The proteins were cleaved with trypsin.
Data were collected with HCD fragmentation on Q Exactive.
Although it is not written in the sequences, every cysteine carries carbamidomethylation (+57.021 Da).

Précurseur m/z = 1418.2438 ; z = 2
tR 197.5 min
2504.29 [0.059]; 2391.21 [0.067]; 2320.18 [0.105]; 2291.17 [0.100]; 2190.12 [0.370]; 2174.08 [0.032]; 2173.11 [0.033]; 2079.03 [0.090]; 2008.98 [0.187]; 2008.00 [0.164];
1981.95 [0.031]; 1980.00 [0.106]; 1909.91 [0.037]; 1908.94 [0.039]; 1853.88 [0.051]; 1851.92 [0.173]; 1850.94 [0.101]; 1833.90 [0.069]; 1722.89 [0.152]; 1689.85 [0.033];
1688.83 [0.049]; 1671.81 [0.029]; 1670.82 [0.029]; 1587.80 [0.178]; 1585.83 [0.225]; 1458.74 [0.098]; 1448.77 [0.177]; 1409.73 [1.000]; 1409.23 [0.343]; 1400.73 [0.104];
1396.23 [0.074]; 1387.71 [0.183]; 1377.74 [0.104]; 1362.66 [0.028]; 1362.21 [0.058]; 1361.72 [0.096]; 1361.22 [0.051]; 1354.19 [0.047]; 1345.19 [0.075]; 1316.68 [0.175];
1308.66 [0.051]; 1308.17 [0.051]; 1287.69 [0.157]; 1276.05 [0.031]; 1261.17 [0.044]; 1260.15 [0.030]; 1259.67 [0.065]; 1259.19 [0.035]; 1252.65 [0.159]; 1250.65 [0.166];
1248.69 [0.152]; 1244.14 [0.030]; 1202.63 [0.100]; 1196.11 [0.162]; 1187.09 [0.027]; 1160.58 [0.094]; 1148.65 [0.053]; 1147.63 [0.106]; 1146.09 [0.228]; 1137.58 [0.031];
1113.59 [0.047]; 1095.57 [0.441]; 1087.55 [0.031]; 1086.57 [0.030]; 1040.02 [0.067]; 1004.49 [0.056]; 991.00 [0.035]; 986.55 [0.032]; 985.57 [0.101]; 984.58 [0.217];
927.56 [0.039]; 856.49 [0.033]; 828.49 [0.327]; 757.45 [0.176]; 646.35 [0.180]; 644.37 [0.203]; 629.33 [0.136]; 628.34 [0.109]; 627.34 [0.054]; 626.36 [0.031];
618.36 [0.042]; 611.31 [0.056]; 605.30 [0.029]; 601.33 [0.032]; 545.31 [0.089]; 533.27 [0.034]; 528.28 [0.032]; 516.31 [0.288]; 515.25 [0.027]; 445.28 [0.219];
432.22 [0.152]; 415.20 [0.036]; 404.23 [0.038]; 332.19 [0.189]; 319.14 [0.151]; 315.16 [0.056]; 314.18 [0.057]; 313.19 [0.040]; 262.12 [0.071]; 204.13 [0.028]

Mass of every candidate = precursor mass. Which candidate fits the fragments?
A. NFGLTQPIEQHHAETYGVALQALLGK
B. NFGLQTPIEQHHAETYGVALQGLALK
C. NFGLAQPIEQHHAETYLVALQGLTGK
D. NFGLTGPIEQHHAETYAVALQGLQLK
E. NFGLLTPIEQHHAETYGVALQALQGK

NFGLLTPIEQHHAETYGVALQALQGK, labeled E. Matched ions (b and y): 12 for A, 8 for B, 10 for C, 9 for D and 50 for E.

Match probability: 0.99
Identified fragments: y2 = 204.13, b2 = 262.12, int ALQ = 313.19, y3-H2O = 314.18, y3-NH3 = 315.16, b3 = 319.14, y3 = 332.19, a4 = 404.23, b4-NH3 = 415.20, b4 = 432.22, y4 = 445.28, y5 = 516.31, b5-NH3 = 528.28, b5 = 545.31, int PIEQH = 605.30, a6 = 618.36, y6-NH3 = 627.34, b6-H2O = 628.34, b6-NH3 = 629.33, y6 = 644.37, b6 = 646.35, y7 = 757.45, y8 = 828.49, b8 = 856.49, y9 = 927.56, y10 = 984.58, b18^2 = 1004.49, b19^2 = 1040.02, y20-H2O^2 = 1086.57, b20-H2O^2 = 1087.55, y20^2 = 1095.57, b10 = 1113.59, y21-NH3^2 = 1137.58, y21^2 = 1146.09, b21^2 = 1160.58, b22-H2O^2 = 1187.09, b22^2 = 1196.11, y22^2 = 1202.63, b23-NH3^2 = 1244.14, y12 = 1248.69, b11 = 1250.65, b23^2 = 1252.65, y23^2 = 1259.19, y24^2 = 1287.69, b24-NH3^2 = 1308.17, b24^2 = 1316.68, b25^2 = 1345.19, y25^2 = 1361.22, y25^2 iso1 = 1361.72, y13 = 1377.74, b12 = 1387.71, precursor-H2O^2 = 1409.23, precursor-NH3^2 = 1409.73, y14 = 1448.77, b13 = 1458.74, y15 = 1585.83, b14 = 1587.80, b15-H2O = 1670.82, b15-NH3 = 1671.81, b15 = 1688.83, y16 = 1722.89, b16-H2O = 1833.90, y17 = 1850.94, b16 = 1851.92, b17 = 1908.94, y18 = 1980.00, b18 = 2008.00, b19 = 2079.03, y20-NH3 = 2173.11, b20-H2O = 2174.08, y20 = 2190.12, y21 = 2291.17, b21 = 2320.18, b22 = 2391.21, b23 = 2504.29